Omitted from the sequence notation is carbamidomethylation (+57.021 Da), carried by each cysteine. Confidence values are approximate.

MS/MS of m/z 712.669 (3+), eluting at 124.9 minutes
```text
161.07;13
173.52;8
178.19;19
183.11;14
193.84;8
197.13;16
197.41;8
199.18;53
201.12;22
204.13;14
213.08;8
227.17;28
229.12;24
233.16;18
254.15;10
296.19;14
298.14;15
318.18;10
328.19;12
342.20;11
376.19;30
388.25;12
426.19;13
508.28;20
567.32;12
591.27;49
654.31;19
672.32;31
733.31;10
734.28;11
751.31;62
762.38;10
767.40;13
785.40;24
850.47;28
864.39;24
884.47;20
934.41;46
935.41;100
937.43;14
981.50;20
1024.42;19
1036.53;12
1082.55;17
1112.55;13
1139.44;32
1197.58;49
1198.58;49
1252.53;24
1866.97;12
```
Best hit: ISAEGVDIVLDCLCGDNTGK
How sure: firm, 99%
Other contenders: nothing close
Theoretical neutral mass: 2134.9875 Da; Backbone bonds with an ion: 9 of 19; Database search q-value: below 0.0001; Taxon: Homo sapiens; Neutral mass: 2134.985 Da; Order not shown by the fragments: I1-S2, A3-D7, L10-D11, G15-T18, G19-K20
Peak identities:
204.13,y2 +GK
591.27,y6
751.31,y7 +C
864.39,y8 +L
1024.42,y9 +C
1252.53,y11 +LD
201.12,b2 +IS
672.32,b7
785.40,b8 +I
884.47,b9 +V
734.28,y7-17
183.11,b2-18
254.15,b3-18
654.31,b7-18
767.40,b8-18
328.19,int VDI

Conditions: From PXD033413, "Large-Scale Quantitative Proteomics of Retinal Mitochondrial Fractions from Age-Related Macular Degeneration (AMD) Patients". The sample comes from Homo sapiens. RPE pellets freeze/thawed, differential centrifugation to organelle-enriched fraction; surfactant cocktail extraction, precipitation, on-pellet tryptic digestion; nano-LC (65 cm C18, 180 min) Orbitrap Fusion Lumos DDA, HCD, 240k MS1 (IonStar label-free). Proteins were digested with trypsin. MS used: Orbitrap Fusion Lumos.